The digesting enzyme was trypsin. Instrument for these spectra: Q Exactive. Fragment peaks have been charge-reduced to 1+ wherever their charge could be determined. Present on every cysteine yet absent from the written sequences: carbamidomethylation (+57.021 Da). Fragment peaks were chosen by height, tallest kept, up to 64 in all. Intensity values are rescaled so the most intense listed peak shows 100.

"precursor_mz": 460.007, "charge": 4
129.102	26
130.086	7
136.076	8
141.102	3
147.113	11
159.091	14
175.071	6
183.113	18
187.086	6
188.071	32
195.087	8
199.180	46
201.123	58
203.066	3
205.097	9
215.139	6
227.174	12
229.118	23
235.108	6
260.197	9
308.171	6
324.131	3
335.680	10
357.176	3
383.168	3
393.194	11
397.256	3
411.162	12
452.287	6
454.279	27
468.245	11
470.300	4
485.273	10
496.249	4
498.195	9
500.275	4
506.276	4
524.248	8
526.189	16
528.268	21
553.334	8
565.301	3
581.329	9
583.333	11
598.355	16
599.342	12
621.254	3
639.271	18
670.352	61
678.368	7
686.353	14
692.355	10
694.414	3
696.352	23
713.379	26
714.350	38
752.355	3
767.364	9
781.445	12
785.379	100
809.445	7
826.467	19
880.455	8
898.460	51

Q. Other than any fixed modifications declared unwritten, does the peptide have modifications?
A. No.

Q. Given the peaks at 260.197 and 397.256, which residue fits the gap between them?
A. Difference 137.059, in line with histidine (H) (residue mass 137.059).

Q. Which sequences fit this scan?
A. DLKLENLLLDSEGHIK
Match confidence: almost certain, 99%
Other contenders: -

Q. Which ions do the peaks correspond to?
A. 129.102 is y1-H2O, 130.086 is y1-NH3, 147.113 is y1, 175.071 is int DS-CO, 195.087 is int GH, 199.180 is int LL-CO, 201.123 is a2, 203.066 is int DS, 227.174 is int LL, 229.118 is b2, 260.197 is y2, 308.171 is int GHI, 324.131 is int EGH, 335.680 is y6++, 357.176 is int LEN, 393.194 is y7++, 397.256 is y3, 411.162 is int SEGH, 452.287 is b4-H2O, 454.279 is y4, 470.300 is b4, 485.273 is int KLEN, 506.276 is y9++, 581.329 is b5-H2O, 599.342 is b5, 670.352 is y6, 696.352 is b6-NH3, 713.379 is b6, 767.364 is y7-H2O, 785.379 is y7, 809.445 is b7-NH3, 826.467 is b7, 880.455 is y8-H2O, 898.460 is y8

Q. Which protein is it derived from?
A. Protein kinase domain-containing protein (NEMVEDRAFT_v1g155794, A8DVA9), residues 89 to 104.

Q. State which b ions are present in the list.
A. b2, b4, b5, b6 and b7.

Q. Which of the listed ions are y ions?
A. y1, y2, y3, y4, y6, y7, y8 and y9.